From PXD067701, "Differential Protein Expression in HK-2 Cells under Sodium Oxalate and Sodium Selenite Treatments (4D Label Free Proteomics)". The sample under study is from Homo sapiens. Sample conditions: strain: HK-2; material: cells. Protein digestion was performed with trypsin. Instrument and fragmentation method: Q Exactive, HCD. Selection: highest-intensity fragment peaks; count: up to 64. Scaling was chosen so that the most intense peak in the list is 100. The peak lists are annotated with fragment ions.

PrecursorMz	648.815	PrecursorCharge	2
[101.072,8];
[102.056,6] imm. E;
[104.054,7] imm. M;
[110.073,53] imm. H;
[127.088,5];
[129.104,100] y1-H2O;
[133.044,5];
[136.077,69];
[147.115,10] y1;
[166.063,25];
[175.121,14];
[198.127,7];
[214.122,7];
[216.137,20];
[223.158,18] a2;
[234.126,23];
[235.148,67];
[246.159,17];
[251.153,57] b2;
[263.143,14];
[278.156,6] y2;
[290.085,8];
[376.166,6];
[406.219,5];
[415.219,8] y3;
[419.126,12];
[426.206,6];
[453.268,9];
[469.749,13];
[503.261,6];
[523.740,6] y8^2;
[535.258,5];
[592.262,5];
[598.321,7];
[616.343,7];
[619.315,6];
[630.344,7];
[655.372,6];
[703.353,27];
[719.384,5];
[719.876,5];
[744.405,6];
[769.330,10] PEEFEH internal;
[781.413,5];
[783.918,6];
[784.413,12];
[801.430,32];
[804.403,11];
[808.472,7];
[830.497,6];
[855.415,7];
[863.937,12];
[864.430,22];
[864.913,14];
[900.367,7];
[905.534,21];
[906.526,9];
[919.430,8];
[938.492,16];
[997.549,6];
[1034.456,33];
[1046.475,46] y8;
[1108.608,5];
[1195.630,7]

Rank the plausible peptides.
LHPEEFEHMK [0.99]

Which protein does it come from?
Reticulocalbin-1 (RCN1, Q15293), residues 195 to 204.

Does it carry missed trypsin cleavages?
Count: 0.

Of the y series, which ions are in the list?
y1, y2, y3 and y8.